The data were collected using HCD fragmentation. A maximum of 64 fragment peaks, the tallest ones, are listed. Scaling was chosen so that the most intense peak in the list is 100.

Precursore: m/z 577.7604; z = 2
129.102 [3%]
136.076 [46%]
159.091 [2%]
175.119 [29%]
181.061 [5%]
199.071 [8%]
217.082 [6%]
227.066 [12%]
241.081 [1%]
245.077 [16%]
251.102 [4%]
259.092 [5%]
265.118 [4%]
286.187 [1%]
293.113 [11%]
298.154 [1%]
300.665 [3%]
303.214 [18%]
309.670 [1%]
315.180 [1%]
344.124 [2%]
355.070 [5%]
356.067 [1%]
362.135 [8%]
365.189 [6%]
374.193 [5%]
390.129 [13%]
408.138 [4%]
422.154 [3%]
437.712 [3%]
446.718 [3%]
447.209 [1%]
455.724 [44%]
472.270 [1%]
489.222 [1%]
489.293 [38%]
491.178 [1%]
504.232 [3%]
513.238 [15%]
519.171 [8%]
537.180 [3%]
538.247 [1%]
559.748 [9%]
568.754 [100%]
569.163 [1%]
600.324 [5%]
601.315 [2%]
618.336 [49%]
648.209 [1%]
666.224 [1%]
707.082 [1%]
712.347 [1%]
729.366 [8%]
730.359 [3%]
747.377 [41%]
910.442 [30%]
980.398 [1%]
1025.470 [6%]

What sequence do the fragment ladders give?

With a charge of 2+, the precursor at m/z 577.7604 amounts to 1153.506 Da as a neutral molecule.

y ladder, starting at 19.018 for water plus a proton, read from the C-terminus:
y1 175.119: +156.101 = R
y2 303.214: +128.095 = K
y3 489.293: +186.079 = W
y4 618.336: +129.043 = E
y5 747.377: +129.041 = E
y6 910.442: +163.065 = Y
y7 1025.470: +115.028 = D
Going from the last y ion to the whole peptide (MH+): 129.04 = maybe E

b series, reading in from the N-terminus, initial value a proton (1.007):
b2 245.077: +244.070 = a gap that fits D + E, or M(+15.99) + P (order open)
b3 408.138: +163.061 = Y
b4 537.180: +129.042 = E
b5 666.224: +129.044 = E
b7 980.398: +314.174 = a gap that fits K + W (order open)
From the last b ion to the whole peptide (MH+ - H2O): 156.10 = R

Result: {129.04}DYEEWKR, incomplete where a mass is shown.

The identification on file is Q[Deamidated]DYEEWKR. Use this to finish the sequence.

Q[Deamidated] weighs 129.043, for the gap of 129.04.
The whole peptide comes to 1153.504 Da, against 1153.506 measured.

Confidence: 0.99
Fragment annotation: 568.754 [precursor-H2O++], 618.336 [y4], 136.076 [immonium Y], 455.724 [y6++], 747.377 [y5], 489.293 [y3], 910.442 [y6], 175.119 [y1], 303.214 [y2], 245.077 [b2], 513.238 [y7++], 390.129 [b3-H2O], 227.066 [b2-H2O], 293.113 [int. YE], 729.366 [y5-H2O], 519.171 [b4-H2O], 365.189 [y5-H2O++], 1025.470 [y7], 217.082 [a2], 600.324 [y4-H2O], 374.193 [y5++], 259.092 [int. EE], 408.138 [b3], 265.118 [int. YE-CO], 422.154 [int. YEE], 537.180 [b4], 446.718 [y6-H2O++], 300.665 [y4-H2O++], 504.232 [y7-H2O++], 159.091 [immonium W], 601.315 [y4-NH3], 447.209 [y6-NH3++], 315.180 [int. WK], 286.187 [y2-NH3], 472.270 [y3-NH3], 241.081 [int. EE-H2O], 666.224 [b5], 309.670 [y4++], 980.398 [b7], 648.209 [b5-H2O]